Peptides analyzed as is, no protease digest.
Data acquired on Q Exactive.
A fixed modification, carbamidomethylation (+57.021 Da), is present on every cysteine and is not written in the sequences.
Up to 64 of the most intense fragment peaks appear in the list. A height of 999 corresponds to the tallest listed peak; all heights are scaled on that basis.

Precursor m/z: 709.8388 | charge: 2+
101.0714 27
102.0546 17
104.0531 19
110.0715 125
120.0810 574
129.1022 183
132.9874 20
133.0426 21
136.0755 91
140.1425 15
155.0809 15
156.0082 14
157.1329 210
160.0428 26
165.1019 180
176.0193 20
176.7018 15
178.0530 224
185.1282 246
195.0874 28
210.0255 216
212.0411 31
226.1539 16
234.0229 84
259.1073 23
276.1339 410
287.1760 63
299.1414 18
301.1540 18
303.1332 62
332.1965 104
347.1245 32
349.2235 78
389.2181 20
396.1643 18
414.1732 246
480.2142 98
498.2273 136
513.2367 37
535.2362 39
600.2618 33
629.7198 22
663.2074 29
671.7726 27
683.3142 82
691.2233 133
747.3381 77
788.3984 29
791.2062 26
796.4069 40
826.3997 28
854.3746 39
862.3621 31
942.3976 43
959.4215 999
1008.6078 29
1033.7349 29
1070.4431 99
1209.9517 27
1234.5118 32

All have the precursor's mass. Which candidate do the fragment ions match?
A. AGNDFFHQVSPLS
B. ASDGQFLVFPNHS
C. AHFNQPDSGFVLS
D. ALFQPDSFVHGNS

The peptide is ALFQPDSFVHGNS (D). Matched ions (b and y): 0 for A, 0 for B, 0 for C and 8 for D.

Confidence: near certain
Fragment annotation:
959.4215,y_9
120.0810,F immonium
276.1339,int(FQ)
414.1732,y_4
185.1282,b_2
157.1329,a_2
110.0715,H immonium
332.1965,b_3
1070.4431,y_10-17
480.2142,y_9^2
683.3142,int(PDSFVH)
747.3381,y_7
942.3976,y_9-17
535.2362,y_10-18^2
513.2367,y_5
862.3621,y_8
195.0874,int(HG)
101.0714,Q immonium
389.2181,int(LFQ)
396.1643,y_4-18